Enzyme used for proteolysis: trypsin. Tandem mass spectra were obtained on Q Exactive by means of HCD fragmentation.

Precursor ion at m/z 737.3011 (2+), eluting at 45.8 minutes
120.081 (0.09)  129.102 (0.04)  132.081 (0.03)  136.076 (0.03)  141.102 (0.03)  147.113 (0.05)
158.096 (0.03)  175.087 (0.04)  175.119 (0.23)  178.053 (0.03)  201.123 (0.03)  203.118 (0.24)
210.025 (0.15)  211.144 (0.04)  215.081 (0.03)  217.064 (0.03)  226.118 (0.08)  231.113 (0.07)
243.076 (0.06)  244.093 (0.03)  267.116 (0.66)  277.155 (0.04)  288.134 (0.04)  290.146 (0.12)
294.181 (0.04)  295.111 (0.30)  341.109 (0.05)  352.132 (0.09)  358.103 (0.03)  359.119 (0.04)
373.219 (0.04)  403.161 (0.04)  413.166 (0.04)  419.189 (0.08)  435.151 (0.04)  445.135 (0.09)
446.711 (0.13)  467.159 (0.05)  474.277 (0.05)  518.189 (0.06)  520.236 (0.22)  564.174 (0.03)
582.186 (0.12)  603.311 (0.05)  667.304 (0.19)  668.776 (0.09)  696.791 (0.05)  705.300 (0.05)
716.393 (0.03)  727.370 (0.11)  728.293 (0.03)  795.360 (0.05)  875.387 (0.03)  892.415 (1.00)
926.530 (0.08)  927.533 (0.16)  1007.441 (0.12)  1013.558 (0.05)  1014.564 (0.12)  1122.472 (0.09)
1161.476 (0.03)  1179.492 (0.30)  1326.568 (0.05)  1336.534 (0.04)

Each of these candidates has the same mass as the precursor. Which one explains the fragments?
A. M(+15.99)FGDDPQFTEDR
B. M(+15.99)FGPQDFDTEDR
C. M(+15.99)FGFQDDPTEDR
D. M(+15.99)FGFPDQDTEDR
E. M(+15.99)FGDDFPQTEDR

Chosen: A (M(+15.99)FGDDPQFTEDR).

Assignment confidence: 99%
Fragment assignments: 892.415: y7 | 267.116: a2 | 1179.492: y10 | 295.111: b2 | 175.119: y1 | 520.236: y4 | 667.304: y5 | 446.711: y7 2+ | 582.186: b5 | 1007.441: y8 | 290.146: y2 | 352.132: b3 | 1122.472: y9 | 120.081: F immonium | 226.118: int(PQ) | 419.189: y3 | 231.113: b2-CH4SO | 518.189: b5-CH4SO | 1326.568: y11 | 467.159: b4 | 795.360: y6 | 705.300: p-CH4SO 2+ | 288.134: b3-CH4SO | 403.161: b4-CH4SO | 435.151: int(FGDD) | 1161.476: y10-H2O | 564.174: b5-H2O | 728.293: p-H2O 2+ | 875.387: y7-NH3